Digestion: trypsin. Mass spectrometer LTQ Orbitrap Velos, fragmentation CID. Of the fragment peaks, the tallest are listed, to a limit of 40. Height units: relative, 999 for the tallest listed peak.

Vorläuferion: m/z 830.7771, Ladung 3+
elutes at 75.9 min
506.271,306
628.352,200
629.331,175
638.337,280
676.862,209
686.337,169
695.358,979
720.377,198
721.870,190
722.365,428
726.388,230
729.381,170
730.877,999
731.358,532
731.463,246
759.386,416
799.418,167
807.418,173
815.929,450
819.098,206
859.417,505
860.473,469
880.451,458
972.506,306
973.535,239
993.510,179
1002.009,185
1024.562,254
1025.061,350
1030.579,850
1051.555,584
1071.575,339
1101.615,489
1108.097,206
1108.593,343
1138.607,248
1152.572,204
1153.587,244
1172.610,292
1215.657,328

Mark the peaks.
b11-H2O 2+ = 629.331; b11 2+ = 638.337; y13 2+ = 676.862; b12 2+ = 695.358; y14 2+ = 720.377; b13-H2O 2+ = 721.870; b13-NH3 2+ = 722.365; y20 3+ = 726.388; b13 2+ = 730.877; b14 2+ = 759.386; b15-NH3 2+ = 807.418; b15 2+ = 815.929; y8 = 860.473; b16 2+ = 880.451; b19-NH3 2+ = 993.510; b19 2+ = 1002.009; y19 2+ = 1024.562; y19 2+ isotope = 1025.061; y10 = 1030.579; b20 2+ = 1051.555; y11 = 1101.615; b21 2+ = 1108.097; b21 2+ isotope = 1108.593; b10 = 1138.607; b22 2+ = 1172.610; y12 = 1215.657

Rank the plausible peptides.
ALEEPLRQ[Deamidated]ISHNAGLEGSVVLQ[Deamidated]K (high, 90%)